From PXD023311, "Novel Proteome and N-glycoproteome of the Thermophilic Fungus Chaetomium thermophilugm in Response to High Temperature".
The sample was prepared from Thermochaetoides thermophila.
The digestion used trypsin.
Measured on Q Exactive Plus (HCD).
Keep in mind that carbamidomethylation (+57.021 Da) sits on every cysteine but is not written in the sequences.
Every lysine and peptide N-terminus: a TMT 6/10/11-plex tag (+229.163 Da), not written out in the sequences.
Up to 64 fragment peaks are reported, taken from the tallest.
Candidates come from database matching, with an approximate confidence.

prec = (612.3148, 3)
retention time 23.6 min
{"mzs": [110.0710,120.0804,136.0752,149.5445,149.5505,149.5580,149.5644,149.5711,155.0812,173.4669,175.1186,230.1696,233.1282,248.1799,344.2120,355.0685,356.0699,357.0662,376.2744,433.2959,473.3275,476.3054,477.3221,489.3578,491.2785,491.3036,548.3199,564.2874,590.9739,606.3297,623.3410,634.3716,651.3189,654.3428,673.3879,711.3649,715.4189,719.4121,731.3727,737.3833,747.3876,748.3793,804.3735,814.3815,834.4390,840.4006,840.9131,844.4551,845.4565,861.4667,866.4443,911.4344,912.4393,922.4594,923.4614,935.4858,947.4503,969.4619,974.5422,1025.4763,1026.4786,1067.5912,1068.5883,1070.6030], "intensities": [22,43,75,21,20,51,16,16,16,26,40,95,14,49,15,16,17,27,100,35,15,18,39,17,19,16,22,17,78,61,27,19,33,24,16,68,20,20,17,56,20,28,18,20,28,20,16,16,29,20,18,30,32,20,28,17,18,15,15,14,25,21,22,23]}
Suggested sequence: FVM(+15.99)NYTDIDDK
Probability correct: 99%
Modifications: oxidation on M3
Theoretical neutral mass: 1833.9224 Da
Protein: cysteine--tRNA ligase (CTHT_0064250, G0SEM2)
Residues: 172-182
Ion assignments: y1 (376.2744), y2 (491.3036), y3 (606.3297), y4 (719.4121), y5 (834.4390), y6 (935.4858), b2 (476.3054), b3 (623.3410), b4 (737.3833), b4-CH4SO (673.3879), imm F (120.0804), imm Y (136.0752), intact tag (230.1696)